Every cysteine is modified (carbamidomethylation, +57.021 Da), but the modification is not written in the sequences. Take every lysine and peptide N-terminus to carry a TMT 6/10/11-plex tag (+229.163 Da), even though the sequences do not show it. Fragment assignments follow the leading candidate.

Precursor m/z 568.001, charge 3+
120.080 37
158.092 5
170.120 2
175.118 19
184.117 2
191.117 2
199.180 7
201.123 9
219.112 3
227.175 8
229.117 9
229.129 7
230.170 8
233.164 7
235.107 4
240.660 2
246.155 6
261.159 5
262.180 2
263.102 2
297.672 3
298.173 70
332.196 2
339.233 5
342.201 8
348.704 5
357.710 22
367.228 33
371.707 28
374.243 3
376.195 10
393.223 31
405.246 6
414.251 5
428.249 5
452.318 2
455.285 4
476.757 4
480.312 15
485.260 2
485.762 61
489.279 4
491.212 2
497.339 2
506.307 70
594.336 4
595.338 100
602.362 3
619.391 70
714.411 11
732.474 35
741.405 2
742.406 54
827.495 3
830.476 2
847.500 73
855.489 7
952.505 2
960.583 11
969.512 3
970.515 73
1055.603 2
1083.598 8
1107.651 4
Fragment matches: y1 +R at 175.118, y2 +A at 246.155, y3 +F at 393.223, y4 +L at 506.307, y5 +L at 619.391, y6 +I at 732.474, y7 +D at 847.500, y8 +L at 960.583, y9 +F at 1107.651, b1 +H at 367.228, b1²⁺ at 184.117, b2 +L at 480.312, b2²⁺ at 240.660, b3 +D at 595.338, b3²⁺ at 298.173, b4 +F at 742.406, b4²⁺ at 371.707, b5 +L at 855.489, b5²⁺ at 428.249, b6 +D at 970.515, b6²⁺ at 485.762, b7 +I at 1083.598, y1-NH3 at 158.092, y2-NH3 at 229.129, y3-NH3 at 376.195, y4-NH3 at 489.279, y5-NH3 at 602.362, y7-NH3 at 830.476, b6-H2O at 952.505, b6-H2O²⁺ at 476.757, a1 at 339.233, a2 at 452.318, a4 at 714.411, a5 at 827.495, a7 at 1055.603, internal-FA-CO at 191.117, internal-IL-CO at 199.180, internal-LD-CO at 201.123, internal-FA at 219.112, internal-IL at 227.175, internal-LD at 229.117, internal-FL-CO at 233.164, internal-DF-CO at 235.107, internal-FL at 261.159, internal-DF at 263.102, internal-LFA at 332.196, internal-LDI at 342.201, internal-LLF at 374.243, internal-LDIL at 455.285, internal-DFLD at 491.212, immonium F at 120.080, intact tag at 230.170
Sequence: HLDFLDILLFAR
Probability: 99%
PTMs: only the fixed ones; Chemical formula: C79[13C]4H129N18[15N]O19; Calculated mass: 1700.9817 Da; Bonds covered: 11 of 11; Organism: Felis catus; Measured neutral mass: 1700.981 Da; Order not fixed by the main ion series: none

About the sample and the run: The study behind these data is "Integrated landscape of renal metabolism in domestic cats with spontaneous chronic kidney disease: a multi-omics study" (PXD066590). Source species: Felis catus. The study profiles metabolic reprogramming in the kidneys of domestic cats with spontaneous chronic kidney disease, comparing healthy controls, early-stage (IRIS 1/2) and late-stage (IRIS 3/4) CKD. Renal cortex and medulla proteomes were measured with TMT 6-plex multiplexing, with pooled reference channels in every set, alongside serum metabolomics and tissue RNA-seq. Sample details: material: kidney cortex. Proteins were subjected to digestion with trypsin. Data acquired on Orbitrap Fusion Lumos.